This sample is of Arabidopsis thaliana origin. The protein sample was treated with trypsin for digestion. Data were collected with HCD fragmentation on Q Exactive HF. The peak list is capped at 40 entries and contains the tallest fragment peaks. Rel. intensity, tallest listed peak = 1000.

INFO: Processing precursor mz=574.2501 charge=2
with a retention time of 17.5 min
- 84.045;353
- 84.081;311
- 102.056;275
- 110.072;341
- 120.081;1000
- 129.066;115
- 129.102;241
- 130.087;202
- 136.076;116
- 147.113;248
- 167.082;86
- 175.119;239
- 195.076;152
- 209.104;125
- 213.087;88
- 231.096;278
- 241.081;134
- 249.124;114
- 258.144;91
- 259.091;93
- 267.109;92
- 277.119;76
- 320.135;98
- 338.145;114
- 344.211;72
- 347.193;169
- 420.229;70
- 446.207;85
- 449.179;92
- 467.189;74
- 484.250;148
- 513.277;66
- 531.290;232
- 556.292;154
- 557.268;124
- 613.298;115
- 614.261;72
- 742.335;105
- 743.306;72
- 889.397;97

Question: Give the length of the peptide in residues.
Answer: It has 9 residues.

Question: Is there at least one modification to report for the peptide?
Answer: No, nothing to report.

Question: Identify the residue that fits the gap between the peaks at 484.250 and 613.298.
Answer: Spacing 129.048 -> glutamate (E), residue mass 129.043.

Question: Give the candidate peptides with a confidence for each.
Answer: {"EEFEEHAEK": "99%"}

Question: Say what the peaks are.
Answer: 120.081 imm. F; 84.045 imm. E-H2O; 110.072 imm. H; 84.081 imm. K-NH3; 231.096 a2; 102.056 a1; 147.113 y1; 129.102 y1-H2O; 130.087 y1-NH3; 347.193 y3; 484.250 y4; 241.081 b2-H2O; 209.104 int. HA; 613.298 y5; 249.124 int. EF-CO; 338.145 int. EHA; 742.335 y6; 320.135 int. EHA-H2O; 889.397 y7; 259.091 b2; 267.109 int. EH; 258.144 y2-H2O; 277.119 int. EF; 467.189 int. EEHA

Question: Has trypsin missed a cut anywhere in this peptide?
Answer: No.

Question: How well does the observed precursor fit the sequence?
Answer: The error is +2.4 ppm relative to the theoretical m/z of 574.2487.

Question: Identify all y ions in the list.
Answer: y1, y3, y4, y5, y6 and y7.